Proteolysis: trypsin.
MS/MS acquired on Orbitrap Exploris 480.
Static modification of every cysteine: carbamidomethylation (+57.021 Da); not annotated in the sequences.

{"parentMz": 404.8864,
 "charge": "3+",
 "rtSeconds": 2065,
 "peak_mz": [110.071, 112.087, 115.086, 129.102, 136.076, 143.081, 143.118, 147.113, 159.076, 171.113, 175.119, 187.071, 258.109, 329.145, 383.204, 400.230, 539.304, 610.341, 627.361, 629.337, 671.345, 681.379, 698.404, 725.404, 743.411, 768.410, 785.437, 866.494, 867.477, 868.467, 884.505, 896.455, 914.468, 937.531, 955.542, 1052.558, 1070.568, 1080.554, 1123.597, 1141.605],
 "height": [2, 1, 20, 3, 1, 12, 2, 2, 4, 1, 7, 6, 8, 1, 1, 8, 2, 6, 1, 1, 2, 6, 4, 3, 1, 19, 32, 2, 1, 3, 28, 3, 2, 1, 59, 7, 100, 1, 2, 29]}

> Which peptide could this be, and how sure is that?
1. AADAVSAARPGAR	99%

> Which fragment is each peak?
175.119 y1
400.230 y4
698.404 y7
785.437 y8
884.505 y9
955.542 y10
1070.568 y11
1141.605 y12
143.081 b2
258.109 b3
329.145 b4
383.204 y4-NH3
539.304 y5-NH3
610.341 y6-NH3
681.379 y7-NH3
768.410 y8-NH3
866.494 y9-H2O
867.477 y9-NH3
937.531 y10-H2O
1052.558 y11-H2O
1123.597 y12-H2O
115.086 a2
143.118 int(AV-CO)
159.076 int(SA)
171.113 int(AV)
187.071 int(AD)
112.087 Imm-R-NH3

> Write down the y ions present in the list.
y1, y4, y7, y8, y9, y10, y11 and y12.